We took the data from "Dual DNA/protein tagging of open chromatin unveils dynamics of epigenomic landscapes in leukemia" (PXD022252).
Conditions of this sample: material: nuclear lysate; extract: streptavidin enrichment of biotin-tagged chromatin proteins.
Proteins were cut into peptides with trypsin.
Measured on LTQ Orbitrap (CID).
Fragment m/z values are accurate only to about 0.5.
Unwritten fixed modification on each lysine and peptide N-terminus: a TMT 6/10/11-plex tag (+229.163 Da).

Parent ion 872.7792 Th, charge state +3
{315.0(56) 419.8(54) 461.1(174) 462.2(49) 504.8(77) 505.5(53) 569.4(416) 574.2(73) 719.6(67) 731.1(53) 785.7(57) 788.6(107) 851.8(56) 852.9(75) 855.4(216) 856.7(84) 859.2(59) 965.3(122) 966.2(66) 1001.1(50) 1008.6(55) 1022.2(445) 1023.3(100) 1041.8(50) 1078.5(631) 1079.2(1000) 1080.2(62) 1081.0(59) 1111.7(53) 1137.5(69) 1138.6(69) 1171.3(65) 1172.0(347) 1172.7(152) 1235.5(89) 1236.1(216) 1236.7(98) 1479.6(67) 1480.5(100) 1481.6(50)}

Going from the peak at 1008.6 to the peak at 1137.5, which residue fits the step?
Gap: 128.9 | Match: glutamate (E) | Residue mass: 129.0

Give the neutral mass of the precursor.
By the relation M = (m/z − 1.00728) × 3, M is 2615.316 Da.

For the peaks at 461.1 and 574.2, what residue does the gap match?
Observed 113.1, residue mass 113.1, matched to leucine or isoleucine (L/I).

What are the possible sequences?
LTEHQVAEPPEDWPALIWQQ (99%)

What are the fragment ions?
m/z 1078.5: b17 2+
m/z 1022.2: b16 2+ or y17 2+
m/z 569.4: b8 2+
m/z 1172.0: b18 2+
m/z 1236.1: b19 2+
m/z 855.4: y7
m/z 461.1: y3
m/z 965.3: b15 2+
m/z 788.6: b12 2+
m/z 504.8: b7 2+
m/z 574.2: y4
m/z 1137.5: b8
m/z 1479.6: y12
m/z 1008.6: b7
m/z 419.8: b5 2+
m/z 462.2: y3 13C

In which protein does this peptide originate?
Enhancer of mRNA-decapping protein 4 (EDC4, Q6P2E9), residues 938 to 957.

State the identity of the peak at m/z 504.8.
m/z: 504.8 | Ion: b7 2+ | Description: the first 7 residues (LTEHQVA), charge 2+

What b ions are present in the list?
b5, b7, b8, b12, b15, b17, b18 and b19.

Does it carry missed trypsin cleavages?
None.